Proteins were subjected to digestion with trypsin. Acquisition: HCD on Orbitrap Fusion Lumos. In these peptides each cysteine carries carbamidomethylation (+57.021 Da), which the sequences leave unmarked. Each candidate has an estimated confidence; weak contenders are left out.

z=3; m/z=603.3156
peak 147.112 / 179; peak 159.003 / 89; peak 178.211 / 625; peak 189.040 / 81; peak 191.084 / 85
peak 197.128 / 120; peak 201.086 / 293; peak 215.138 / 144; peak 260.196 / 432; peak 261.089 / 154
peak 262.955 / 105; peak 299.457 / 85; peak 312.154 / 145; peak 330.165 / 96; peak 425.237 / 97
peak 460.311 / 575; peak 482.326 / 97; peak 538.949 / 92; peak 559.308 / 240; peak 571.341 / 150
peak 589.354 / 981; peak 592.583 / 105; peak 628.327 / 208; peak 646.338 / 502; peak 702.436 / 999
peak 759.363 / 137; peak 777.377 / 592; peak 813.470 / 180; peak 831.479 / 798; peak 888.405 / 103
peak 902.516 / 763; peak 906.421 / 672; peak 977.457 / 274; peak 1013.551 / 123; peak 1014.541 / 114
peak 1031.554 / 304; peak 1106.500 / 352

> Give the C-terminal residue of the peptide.
That is lysine (K).

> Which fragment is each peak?
147.11	y1
201.09	int(EA)
260.20	y2
261.09	int(ME)
312.15	int(SLE-H2O)
330.17	int(SLE)
460.31	y4
559.31	b5
571.34	y5-H2O
589.35	y5
628.33	b6-H2O
646.34	b6
702.44	y6
759.36	b7-H2O
777.38	b7
813.47	y7-H2O
831.48	y7
888.41	b8-H2O
902.52	y8
906.42	b8
977.46	b9
1013.55	y9-H2O
1014.54	y9-NH3
1031.55	y9
1106.50	b10

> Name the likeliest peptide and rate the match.
KTSLESMEAEIESLLK
P(correct): 99%
Other contenders: none in contention

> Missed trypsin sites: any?
Yes; the enzyme missed 1, after K1.

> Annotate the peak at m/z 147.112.
Ion y1 is the peak at m/z 147.112: the last residue (K), charge 1+.

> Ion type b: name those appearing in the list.
b5, b6, b7, b8, b9 and b10.